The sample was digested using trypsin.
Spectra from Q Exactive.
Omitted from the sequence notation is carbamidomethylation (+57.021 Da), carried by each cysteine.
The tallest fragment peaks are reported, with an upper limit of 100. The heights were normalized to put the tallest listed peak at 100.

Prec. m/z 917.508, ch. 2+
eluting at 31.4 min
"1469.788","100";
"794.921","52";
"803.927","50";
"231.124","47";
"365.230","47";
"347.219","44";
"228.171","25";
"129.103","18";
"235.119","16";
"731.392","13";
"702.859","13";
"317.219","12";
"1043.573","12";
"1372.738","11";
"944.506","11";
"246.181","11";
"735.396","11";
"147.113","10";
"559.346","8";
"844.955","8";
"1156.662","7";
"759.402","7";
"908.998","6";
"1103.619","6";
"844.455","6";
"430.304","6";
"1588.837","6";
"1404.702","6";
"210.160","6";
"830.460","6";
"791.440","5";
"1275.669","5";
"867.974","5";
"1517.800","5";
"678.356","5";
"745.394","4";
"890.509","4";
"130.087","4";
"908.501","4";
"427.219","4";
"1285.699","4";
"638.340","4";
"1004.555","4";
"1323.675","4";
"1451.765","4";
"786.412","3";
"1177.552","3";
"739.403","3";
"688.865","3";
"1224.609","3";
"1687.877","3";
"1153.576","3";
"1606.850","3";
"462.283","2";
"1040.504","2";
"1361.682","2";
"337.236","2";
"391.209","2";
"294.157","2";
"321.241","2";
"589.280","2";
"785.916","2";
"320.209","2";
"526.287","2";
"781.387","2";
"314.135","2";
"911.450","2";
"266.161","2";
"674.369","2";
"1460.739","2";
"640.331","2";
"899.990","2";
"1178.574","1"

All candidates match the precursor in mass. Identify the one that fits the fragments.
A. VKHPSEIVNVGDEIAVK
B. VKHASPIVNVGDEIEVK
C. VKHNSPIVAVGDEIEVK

Answer: A
Matched b and y fragment ions: 35 for A, 13 for B and 14 for C.

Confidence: high, 99%
Annotated peaks: y(14)+ 1469.79, b(15)++ 794.92, y(15)++ 803.93, b(3)+ 365.23, b(3)-H2O+ 347.22, b(2)+ 228.17, y(1)-H2O+ 129.10, internal HP 235.12, y(7)+ 731.39, b(13)++ 702.86, y(3)+ 317.22, y(10)+ 1043.57, y(13)+ 1372.74, y(9)+ 944.51, y(2)+ 246.18, y(14)++ 735.40, y(1)+ 147.11, y(5)+ 559.35, b(16)++ iso1 844.96, y(11)+ 1156.66, b(14)++ 759.40, precursor-NH3++ 909.00, b(10)+ 1103.62, b(16)++ 844.46, y(4)+ 430.30, b(15)+ 1588.84, b(13)+ 1404.70, b(2)-H2O+ 210.16, y(8)+ 830.46, b(7)+ 791.44, b(12)+ 1275.67, y(16)++ 867.97, b(14)+ 1517.80, b(6)+ 678.36, b(8)+ 890.51, y(1)-NH3+ 130.09, precursor-H2O++ 908.50, internal PSEI 427.22, y(12)+ 1285.70, b(12)++ 638.34, b(9)+ 1004.56, y(14)-H2O+ 1451.77, b(15)-NH3++ 786.41, y(15)+ 1606.85, b(4)+ 462.28, a(3)+ 337.24, b(15)-H2O++ 785.92, internal PSEIV 526.29, internal PSE 314.14, internal KH 266.16, y(6)+ 674.37, internal PSEIVN 640.33